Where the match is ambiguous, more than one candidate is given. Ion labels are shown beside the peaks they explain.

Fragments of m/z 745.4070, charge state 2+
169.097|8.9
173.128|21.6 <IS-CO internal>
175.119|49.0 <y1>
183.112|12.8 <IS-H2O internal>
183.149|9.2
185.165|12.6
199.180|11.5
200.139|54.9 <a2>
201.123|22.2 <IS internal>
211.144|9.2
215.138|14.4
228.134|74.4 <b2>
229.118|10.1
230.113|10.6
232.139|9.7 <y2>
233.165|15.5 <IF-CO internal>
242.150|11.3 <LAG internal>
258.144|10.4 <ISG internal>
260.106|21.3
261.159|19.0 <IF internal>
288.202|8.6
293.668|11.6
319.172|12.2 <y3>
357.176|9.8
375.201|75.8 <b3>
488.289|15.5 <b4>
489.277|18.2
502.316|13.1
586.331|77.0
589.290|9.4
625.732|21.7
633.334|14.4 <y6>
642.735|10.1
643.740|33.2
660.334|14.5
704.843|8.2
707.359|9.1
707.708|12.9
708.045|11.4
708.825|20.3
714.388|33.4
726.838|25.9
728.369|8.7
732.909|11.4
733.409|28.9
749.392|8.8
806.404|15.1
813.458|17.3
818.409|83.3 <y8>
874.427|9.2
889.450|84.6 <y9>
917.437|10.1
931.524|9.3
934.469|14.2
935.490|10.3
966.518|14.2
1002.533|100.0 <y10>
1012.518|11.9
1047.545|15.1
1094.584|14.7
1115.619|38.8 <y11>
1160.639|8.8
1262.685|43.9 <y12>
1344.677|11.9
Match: NIFILAGQSNISGR
ID confidence: confident, 99%
Chemical formula: C65H108N20O20 | Calculated mass: 1488.8049 Da | Measured neutral mass: 1488.799 Da | Order not fixed by the main ion series: N1-I2, G7-Q8, S9-I11

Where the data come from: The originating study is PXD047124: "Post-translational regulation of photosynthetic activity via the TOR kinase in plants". Sample origin: Nicotiana benthamiana. The sample: material: leaf; treatment: AZD-8055 (TOR inhibitor); dose: 10 µM. Peptides were produced with trypsin as the protease. The fragmentation method was HCD, and the measurements were made on Q Exactive.